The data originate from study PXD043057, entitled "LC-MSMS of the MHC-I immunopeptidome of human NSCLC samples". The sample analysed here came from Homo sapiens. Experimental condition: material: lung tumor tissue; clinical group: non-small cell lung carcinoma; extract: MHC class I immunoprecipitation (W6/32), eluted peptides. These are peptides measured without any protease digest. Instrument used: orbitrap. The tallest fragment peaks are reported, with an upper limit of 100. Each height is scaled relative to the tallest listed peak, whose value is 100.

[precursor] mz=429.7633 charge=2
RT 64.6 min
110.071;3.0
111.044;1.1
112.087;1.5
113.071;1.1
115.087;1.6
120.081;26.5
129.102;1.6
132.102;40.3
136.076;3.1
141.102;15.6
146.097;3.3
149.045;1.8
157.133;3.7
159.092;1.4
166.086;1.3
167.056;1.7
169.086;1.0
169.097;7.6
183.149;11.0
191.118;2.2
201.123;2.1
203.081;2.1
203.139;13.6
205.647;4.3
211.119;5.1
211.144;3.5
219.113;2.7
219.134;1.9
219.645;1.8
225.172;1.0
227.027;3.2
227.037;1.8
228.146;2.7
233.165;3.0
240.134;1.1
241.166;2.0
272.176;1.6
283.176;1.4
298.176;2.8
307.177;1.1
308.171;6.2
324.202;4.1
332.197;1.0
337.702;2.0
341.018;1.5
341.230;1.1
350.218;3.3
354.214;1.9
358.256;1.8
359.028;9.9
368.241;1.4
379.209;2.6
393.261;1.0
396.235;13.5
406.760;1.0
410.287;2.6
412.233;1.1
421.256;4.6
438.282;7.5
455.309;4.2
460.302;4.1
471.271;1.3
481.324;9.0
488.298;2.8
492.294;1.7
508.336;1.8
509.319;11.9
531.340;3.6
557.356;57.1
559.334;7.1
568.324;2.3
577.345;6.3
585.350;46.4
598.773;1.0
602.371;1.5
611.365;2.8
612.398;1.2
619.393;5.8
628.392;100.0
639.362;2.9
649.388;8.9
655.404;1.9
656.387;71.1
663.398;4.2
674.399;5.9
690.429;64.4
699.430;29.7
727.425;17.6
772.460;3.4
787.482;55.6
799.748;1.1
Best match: APARLFAL
Reliability: 99%
Mods: none
Theoretical neutral mass: 857.5123 Da
Precursor error: -0.3 ppm
Cleavages seen: 7 of 7
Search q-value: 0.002
Organism: Homo sapiens
Fragment annotation: y1 at 132.10, y2 at 203.14, y5 at 619.39, y6 at 690.43, y7 at 787.48, b2 at 169.10, b3 at 240.13, b4 at 396.24, b5 at 509.32, b6 at 656.39, b7 at 727.43, y3-H2O at 332.20, y5-NH3 at 602.37, b4-NH3 at 379.21, b5-NH3 at 492.29, b6-NH3 at 639.36, a2 at 141.10, a4 at 368.24, a5 at 481.32, a6 at 628.39, a7 at 699.43, internal FA-CO at 191.12, internal FA at 219.11, internal AR at 228.15, internal ARL at 341.23, internal PARL at 438.28, internal ARLF at 488.30, internal PARLF at 585.35, R-NH3 immonium at 112.09, F immonium at 120.08